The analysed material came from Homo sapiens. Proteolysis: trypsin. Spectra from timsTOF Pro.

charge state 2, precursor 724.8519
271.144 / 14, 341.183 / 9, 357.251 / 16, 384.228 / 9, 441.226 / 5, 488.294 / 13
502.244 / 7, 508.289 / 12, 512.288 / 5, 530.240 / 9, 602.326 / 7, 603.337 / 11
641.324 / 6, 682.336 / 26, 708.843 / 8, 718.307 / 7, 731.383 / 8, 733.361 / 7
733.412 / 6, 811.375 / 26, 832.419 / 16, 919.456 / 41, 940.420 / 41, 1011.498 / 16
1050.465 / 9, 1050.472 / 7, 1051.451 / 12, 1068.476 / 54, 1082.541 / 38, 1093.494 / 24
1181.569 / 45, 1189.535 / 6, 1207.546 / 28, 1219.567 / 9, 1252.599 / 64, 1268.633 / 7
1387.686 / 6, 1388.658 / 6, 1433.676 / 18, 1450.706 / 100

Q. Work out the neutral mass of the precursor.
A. 1447.689 Da, which is the difference m/z − 1.00728 multiplied by 2.

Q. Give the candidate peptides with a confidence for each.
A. AGLNC(pam)STENMPIK
Match confidence: confident
Not ruled out: nothing close

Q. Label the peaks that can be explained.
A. 357.251 [y3]; 488.294 [y4]; 502.244 [a5]; 530.240 [b5]; 602.326 [y5]; 718.307 [b7]; 731.383 [y6]; 832.419 [y7]; 919.456 [y8]; 1093.494 [y9]; 1189.535 [y10-H2O]; 1207.546 [y10]

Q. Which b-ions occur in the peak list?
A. b5 and b7.

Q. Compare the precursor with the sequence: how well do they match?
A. theoretical_mz=724.8472; error=+6.4 ppm.

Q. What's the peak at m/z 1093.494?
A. Peak m/z 1093.494 -> y9: the last 9 residues (CSTENMPIK), charge 1+.

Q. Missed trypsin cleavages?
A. No, none.